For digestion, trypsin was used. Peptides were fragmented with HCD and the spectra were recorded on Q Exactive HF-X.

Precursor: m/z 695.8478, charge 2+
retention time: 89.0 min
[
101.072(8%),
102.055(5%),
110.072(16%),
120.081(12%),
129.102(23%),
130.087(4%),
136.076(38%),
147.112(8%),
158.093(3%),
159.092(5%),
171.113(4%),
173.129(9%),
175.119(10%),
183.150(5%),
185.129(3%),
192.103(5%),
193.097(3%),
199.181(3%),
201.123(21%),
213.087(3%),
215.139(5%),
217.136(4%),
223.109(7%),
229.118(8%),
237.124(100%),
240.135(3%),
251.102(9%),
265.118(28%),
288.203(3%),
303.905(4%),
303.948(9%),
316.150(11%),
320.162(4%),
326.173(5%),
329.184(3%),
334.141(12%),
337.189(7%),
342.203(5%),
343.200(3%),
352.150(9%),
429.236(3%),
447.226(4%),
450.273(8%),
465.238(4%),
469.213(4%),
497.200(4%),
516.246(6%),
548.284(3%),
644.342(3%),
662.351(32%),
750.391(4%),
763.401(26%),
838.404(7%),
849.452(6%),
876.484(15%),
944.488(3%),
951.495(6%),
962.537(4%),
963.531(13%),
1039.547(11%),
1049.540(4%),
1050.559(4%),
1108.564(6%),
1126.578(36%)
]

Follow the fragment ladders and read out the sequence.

The precursor is at m/z 695.8478, its charge is 2+, and its neutral mass is 1389.681 Da.

From the C-terminus, the y series, with water plus one proton (19.018) as its origin:
y1 147.112: +128.094 = K
y2 337.189: +190.077 = W(+3.99)
y3 450.273: +113.084 = L/I
y5 662.351: +212.078 = a gap that fits D + P (order open)
y6 763.401: +101.050 = T
y7 876.484: +113.083 = L/I
y8 1039.547: +163.063 = Y
y9 1126.578: +87.031 = S
Remaining mass between the last y ion and MH+: 264.11 = a gap that fits T + Y (order open)

b-ion ladder, read starting at the N-terminus, from a single proton (1.007):
b2 265.118: +264.111 = a gap that fits T + Y (order open)
b3 352.150: +87.032 = S

Partial sequence: [264.111]SYLT[212.078]LW(kyn)K. L = Leu or Ile.

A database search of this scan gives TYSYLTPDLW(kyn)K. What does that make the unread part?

TY weighs 264.111, for the gap of 264.111.
PD weighs 212.080, for the gap of 212.078.
The peptide's calculated mass is 1389.682 Da.

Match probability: 90%
Peak annotations:
129.102	y1-18
130.087	y1-17
136.076	imm. Y
147.112	y1
159.092	imm. W
201.123	int(DL-28)
213.087	int(PD)
215.139	int(LT)
223.109	int(YS-28)
229.118	int(DL)
237.124	a2
251.102	int(YS)
265.118	b2
320.162	y2-17
326.173	int(PDL)
334.141	b3-18
337.189	y2
352.150	b3
450.273	y3
465.238	int(SYLT)
497.200	b4-18
516.246	int(PDLW(kyn))
644.342	y5-18
662.351	y5
763.401	y6
876.484	y7
1039.547	y8
1108.564	y9-18
1126.578	y9